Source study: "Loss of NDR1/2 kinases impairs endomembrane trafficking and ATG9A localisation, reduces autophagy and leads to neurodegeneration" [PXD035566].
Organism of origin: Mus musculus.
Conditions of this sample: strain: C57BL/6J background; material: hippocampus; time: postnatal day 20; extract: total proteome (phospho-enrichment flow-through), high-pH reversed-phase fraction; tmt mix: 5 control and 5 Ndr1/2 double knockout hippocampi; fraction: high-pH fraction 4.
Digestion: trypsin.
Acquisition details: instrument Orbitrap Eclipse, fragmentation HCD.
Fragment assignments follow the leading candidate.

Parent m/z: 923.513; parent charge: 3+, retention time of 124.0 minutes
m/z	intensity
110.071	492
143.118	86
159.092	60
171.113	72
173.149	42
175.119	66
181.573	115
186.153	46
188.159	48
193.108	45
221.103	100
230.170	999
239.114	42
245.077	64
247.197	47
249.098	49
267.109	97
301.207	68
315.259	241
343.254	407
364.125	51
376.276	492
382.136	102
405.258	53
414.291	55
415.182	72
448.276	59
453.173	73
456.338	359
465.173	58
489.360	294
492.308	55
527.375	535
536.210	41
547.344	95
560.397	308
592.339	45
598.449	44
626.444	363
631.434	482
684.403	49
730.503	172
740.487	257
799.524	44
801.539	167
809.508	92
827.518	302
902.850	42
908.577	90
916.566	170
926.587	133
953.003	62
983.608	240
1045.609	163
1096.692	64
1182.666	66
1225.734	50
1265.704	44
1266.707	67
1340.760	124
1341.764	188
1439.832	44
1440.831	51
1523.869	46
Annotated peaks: 376.276 y(1); 489.360 y(2); 560.397 y(3); 631.434 y(4); 730.503 y(5); 801.539 y(6); 916.566 y(7); 1045.609 y(8); 1182.666 y(9); 343.254 b(1); 456.338 b(2); 527.375 b(3); 626.444 b(4); 740.487 b(5); 827.518 b(6); 926.587 b(7); 983.608 b(8); 1096.692 b(9); 1225.734 b(10); 1340.760 b(11); 1439.832 b(12); 1265.704 y(10)-CH4SO; 809.508 b(6)-H2O; 908.577 b(7)-H2O; 315.259 a(1); 598.449 a(4); 799.524 a(6); 143.118 int(AV-CO); 171.113 int(AV); 239.114 int(HE-CO); 245.077 int(ED); 249.098 int(HE-H2O); 267.109 int(HE); 364.125 int(HED-H2O); 382.136 int(HED); 415.182 int(GLED); 453.173 int(HEDA); 110.071 immonium H; 230.170 tag ion; 1266.707 y(10)-CH4SO 13C; 1341.764 b(11) 13C; 1440.831 b(12) 13C
Peptide: [TMT6plex]-ILAVNSVGLEDVM[Oxidation]HEDAVAALK[TMT6plex] (prob. 99%)
PTMs: a TMT 6/10/11-plex tag on the N-terminus, oxidation on M13 and a TMT 6/10/11-plex tag on K22
Formula: C116[13C]8H208N28[15N]2O38S
Monoisotopic mass: 2767.5196 Da
Intensity explained: 86%
Backbone bonds with an ion: 21 of 21
Residues the ladder does not order: none